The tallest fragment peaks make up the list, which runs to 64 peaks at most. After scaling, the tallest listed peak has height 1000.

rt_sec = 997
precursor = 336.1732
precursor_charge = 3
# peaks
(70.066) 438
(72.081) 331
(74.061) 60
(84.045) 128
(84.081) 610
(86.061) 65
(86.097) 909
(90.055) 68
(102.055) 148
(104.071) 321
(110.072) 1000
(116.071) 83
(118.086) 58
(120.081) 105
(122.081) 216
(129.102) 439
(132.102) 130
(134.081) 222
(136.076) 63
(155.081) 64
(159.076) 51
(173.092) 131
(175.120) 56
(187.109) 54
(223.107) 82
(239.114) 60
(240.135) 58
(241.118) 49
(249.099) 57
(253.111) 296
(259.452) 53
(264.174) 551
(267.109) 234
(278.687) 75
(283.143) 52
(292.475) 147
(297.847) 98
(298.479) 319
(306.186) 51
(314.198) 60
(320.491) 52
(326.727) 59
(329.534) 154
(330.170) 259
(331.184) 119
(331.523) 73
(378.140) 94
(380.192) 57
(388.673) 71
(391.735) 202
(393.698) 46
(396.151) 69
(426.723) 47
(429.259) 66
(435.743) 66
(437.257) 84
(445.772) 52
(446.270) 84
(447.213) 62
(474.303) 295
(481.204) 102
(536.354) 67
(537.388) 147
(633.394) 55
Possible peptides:
- HEEHSRVL | 0.99
Chemical formula: C42H67N15O14; Cleavages seen: 5 of 7; Measured neutral mass: 1005.498 Da; Order not shown by the fragments: H1-E2, S5-R6
Annotation: 132.102 y1, 474.303 y4, 306.186 y5²⁺, 267.109 b2, 396.151 b3, 388.673 b6²⁺, 249.099 b2-H2O, 378.140 b3-H2O, 239.114 a2, 330.170 prec-H2O³⁺, 72.081 Imm-V, 84.045 Imm-E-H2O, 86.097 Imm-L/I, 102.055 Imm-E, 110.072 Imm-H

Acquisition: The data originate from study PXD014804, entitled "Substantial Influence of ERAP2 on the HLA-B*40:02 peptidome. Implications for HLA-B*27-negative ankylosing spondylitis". Organism: Homo sapiens. The sample: strain: HMy2.C1R transfected with HLA-B*40:02; material: B lymphoblastoid cells; extract: HLA class I-bound peptides (W6/32 immunoaffinity, acid elution). No protease was used to prepare these peptides. Note that the data were acquired on Q Exactive with HCD fragmentation.